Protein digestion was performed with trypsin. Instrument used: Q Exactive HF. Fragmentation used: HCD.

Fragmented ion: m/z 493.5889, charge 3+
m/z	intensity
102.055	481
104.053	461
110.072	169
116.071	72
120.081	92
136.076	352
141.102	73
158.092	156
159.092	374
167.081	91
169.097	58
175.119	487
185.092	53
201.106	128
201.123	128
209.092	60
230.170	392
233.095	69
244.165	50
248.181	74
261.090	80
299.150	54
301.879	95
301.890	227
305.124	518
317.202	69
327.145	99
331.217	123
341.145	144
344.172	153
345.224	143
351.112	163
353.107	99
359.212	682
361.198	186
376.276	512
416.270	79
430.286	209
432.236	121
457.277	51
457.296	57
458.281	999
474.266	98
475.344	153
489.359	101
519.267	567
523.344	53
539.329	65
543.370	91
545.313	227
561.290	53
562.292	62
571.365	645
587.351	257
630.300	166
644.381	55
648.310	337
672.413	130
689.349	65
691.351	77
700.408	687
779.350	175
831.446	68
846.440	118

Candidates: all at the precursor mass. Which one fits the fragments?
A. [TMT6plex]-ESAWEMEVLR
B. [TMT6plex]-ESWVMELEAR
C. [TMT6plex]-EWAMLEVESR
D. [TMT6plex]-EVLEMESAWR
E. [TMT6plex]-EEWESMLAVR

[TMT6plex]-EVLEMESAWR, labeled D.

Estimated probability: 99%
Identified fragments:
imm E: 102.055
imm M: 104.053
y1-NH3: 158.092
imm W: 159.092
y1: 175.119
whole tag: 230.170
int(EM-CO): 233.095
int(EM): 261.090
a1: 331.217
y2-NH3: 344.172
b1: 359.212
y2: 361.198
a2: 430.286
y3: 432.236
b2: 458.281
y4: 519.267
a3: 543.370
b3: 571.365
y5-H2O: 630.300
y5: 648.310
a4: 672.413
b4: 700.408
y6: 779.350
b5: 831.446